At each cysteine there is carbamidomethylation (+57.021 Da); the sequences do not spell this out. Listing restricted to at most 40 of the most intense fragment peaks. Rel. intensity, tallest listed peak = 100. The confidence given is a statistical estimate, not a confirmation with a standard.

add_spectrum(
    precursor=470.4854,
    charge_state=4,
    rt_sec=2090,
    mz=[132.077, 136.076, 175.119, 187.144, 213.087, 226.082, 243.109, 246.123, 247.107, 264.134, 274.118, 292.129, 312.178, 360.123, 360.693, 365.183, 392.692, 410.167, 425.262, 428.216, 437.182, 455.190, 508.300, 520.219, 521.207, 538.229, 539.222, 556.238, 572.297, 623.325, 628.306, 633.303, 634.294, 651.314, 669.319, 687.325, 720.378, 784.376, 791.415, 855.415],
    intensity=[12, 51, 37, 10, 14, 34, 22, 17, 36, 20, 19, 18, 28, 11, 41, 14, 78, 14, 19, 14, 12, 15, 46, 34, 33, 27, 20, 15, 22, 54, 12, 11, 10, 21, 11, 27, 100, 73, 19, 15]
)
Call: QYYTLLNQAPDM(ox)LHR
P(correct): 0.99
Other possibilities: n/a
Theoretical neutral mass: 1877.9094 Da; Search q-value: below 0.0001; Protein match: Ras GTPase-activating protein-binding protein 1 (G3BP1, Q13283); Taxon: Homo sapiens; Neutral mass: 1877.912 Da; Stretches of unproven order: Q1-Y2, L6-Q8
Peak annotations: {"y(1) +R": 175.12, "y(2) +H": 312.18, "y(3) +L": 425.26, "y(4) +M(ox)": 572.30, "y(5) +D": 687.33, "y(6) +P": 784.38, "y(6)²⁺": 392.69, "y(7) +A": 855.42, "b(2) +QY": 292.13, "b(3) +Y": 455.19, "b(4) +T": 556.24, "b(5) +L": 669.32, "y(4)-CH4SO": 508.30, "y(5)-CH4SO": 623.33, "y(6)-CH4SO": 720.38, "y(6)-CH4SO²⁺": 360.69, "y(7)-CH4SO": 791.42, "b(2)-H2O": 274.12, "b(3)-H2O": 437.18, "b(4)-H2O": 538.23, "b(5)-H2O": 651.31, "a(2)": 264.13, "int(PD)": 213.09, "int(NQ)": 243.11, "int(PDM(ox))": 360.12, "immonium Y": 136.08}

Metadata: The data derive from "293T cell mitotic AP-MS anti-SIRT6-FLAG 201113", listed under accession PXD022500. Taxon: Homo sapiens. Conditions of this sample: strain: HEK293T; material: cells; treatment: paclitaxel (mitotic arrest); time: mitosis; medium: DMEM with 10% fetal bovine serum; extract: anti-FLAG immunoprecipitation, in-gel digest. Peptides were generated by digestion with trypsin. Note that the data were acquired on Q Exactive HF with HCD fragmentation.